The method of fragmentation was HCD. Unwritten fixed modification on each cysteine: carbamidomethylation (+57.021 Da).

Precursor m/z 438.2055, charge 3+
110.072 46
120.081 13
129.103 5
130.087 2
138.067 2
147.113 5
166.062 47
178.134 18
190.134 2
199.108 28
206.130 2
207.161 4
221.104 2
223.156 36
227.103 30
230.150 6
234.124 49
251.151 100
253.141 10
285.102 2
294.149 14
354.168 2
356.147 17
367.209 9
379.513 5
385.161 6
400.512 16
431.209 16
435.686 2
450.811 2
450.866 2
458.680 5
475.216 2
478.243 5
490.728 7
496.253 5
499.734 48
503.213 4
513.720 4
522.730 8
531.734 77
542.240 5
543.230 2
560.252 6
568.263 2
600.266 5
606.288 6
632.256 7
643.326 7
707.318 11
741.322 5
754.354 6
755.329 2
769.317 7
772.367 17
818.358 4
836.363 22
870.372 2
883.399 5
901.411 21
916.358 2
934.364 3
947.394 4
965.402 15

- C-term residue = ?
  K = lysine.

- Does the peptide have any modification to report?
  Yes, it is modified: oxidation on M9.

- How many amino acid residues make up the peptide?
  10 residues.

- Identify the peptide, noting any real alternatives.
  LHPEEFEHM(+15.99)K [99%]

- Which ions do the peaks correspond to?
  110.07 (imm H), 120.08 (imm F), 129.10 (y1-H2O), 130.09 (y1-NH3), 147.11 (y1), 199.11 (internal PE-CO), 223.16 (a2), 227.10 (internal PE), 230.15 (y2-CH4SO), 251.15 (b2), 285.10 (internal HM(+15.99)), 294.15 (y2), 354.17 (y5++), 356.15 (internal PEE), 367.21 (y3-CH4SO), 400.51 (y9+++), 431.21 (y3), 496.25 (y4-CH4SO), 499.73 (y8-CH4SO++), 503.21 (internal PEEF), 522.73 (y8-H2O++), 531.73 (y8++), 542.24 (y4-H2O), 543.23 (y4-NH3), 560.25 (y4), 568.26 (y9-CH4SO++), 600.27 (y9++), 606.29 (b5), 632.26 (internal PEEFE), 643.33 (y5-CH4SO), 707.32 (y5), 769.32 (internal PEEFEH), 772.37 (y6-CH4SO), 818.36 (y6-H2O), 836.36 (y6), 901.41 (y7-CH4SO), 947.39 (y7-H2O), 965.40 (y7)